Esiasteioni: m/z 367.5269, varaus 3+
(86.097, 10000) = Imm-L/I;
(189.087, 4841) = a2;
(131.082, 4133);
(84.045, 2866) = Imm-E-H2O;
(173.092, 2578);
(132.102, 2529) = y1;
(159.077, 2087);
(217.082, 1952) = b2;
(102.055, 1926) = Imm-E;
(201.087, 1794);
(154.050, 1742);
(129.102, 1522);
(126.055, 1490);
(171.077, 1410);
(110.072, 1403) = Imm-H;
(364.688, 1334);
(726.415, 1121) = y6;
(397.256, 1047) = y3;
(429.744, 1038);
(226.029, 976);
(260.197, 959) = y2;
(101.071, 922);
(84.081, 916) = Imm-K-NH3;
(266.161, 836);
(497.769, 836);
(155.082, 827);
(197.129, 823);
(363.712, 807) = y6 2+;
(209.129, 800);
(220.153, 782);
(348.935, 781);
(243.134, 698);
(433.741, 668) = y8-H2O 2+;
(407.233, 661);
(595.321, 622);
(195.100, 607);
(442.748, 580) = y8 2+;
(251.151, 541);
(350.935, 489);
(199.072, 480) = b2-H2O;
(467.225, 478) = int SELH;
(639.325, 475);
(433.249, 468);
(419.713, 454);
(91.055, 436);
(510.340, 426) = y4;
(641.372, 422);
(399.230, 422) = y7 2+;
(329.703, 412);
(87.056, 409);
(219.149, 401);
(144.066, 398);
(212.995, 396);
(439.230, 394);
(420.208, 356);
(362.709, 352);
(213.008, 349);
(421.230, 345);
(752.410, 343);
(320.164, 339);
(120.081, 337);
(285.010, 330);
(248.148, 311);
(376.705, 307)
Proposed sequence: SESASELHKL
Confidence in the match: 99%
Mods: none
Chemical formula: C46H77N13O18
Monoisotopic mass: 1099.5510 Da
Mass error: +7.2 ppm
Intensity explained: 47%
Bonds covered: 7 of 9
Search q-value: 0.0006
From protein: Chromodomain-helicase-DNA-binding protein 1-like (CHD1L, Q86WJ1)
Taxon: Homo sapiens
Stretches of unproven order: S1-E2, S5-E6

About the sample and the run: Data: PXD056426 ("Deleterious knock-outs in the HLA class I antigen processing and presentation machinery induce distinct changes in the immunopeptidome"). Derived from Homo sapiens. Conditions of this sample: strain: HAP1; material: cultured cells; extract: HLA class I immunopeptides (W6/32 immunoprecipitation). The analysis was done without digesting the sample with a protease. Mass spectrometer: Q Exactive HF. Fragmentation method: HCD.